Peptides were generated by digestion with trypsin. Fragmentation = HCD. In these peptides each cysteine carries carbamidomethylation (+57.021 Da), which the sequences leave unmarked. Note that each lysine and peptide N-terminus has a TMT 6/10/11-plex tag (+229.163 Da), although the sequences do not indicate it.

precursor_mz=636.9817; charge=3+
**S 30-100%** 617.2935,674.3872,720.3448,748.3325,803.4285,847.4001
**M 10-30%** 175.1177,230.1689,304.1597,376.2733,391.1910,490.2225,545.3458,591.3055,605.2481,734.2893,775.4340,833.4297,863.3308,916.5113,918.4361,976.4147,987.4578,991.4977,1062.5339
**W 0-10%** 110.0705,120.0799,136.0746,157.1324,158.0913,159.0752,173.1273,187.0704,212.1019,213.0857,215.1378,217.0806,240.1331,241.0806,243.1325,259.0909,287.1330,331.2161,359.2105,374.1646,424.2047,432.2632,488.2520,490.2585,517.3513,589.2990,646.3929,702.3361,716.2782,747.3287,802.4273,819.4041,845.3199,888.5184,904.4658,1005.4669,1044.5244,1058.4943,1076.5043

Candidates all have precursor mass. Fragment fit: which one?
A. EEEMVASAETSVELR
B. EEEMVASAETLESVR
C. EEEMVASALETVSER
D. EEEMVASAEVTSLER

Choice C (EEEMVASALETVSER).

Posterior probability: 99%
Assigned peaks:
158.0913  y1-NH3
159.0752  int. AS
175.1177  y1
215.1378  int. LE-CO
217.0806  int. SE
230.1689  tag ion
241.0806  int. EE-H2O
243.1325  int. LE
259.0909  int. EE
287.1330  y2-NH3
304.1597  y2
331.2161  a1
359.2105  b1
374.1646  y3-NH3
391.1910  y3
488.2520  b2
490.2585  y4
589.2990  a3
591.3055  y5
617.2935  b3
702.3361  y6-H2O
720.3448  y6
748.3325  b4
819.4041  a5
833.4297  y7
847.4001  b5
904.4658  y8
918.4361  b6
987.4578  b7-H2O
991.4977  y9
1005.4669  b7
1044.5244  y10-H2O
1058.4943  b8-H2O
1062.5339  y10
1076.5043  b8